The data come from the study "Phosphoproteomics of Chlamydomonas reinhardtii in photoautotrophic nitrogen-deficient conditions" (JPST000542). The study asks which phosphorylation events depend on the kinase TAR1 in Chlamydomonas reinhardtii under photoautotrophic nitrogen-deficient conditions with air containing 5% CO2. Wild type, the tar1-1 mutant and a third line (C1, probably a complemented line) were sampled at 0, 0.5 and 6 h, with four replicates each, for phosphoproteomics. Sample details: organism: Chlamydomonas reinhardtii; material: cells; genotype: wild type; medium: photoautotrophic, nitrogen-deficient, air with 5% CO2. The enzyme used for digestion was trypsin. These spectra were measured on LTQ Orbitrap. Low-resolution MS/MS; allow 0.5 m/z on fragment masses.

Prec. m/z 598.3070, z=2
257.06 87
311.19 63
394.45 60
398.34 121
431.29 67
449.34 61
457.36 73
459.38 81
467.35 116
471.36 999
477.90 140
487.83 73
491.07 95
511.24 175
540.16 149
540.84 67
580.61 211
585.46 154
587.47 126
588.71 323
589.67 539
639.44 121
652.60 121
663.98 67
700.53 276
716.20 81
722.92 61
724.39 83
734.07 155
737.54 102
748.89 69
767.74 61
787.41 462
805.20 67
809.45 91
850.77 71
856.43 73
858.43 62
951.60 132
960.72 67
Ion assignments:
ion	m/z
y4	459.38
y5	587.47
y6	700.53
y7	787.41
y7(2+)	394.45
b7	737.54
y9-98(2+)	471.36
b4-98	311.19
b5-98	398.34
b7-98	639.44
b10-98	951.60
b6-98 or y9-18(2+)	511.24
prec-18(2+)	589.67
Ranking:
#1 VGT(+79.97)ASLQQALK - confident, 98%
Elemental formula: C48H87N14O19P
Bonds covered: 4 of 10
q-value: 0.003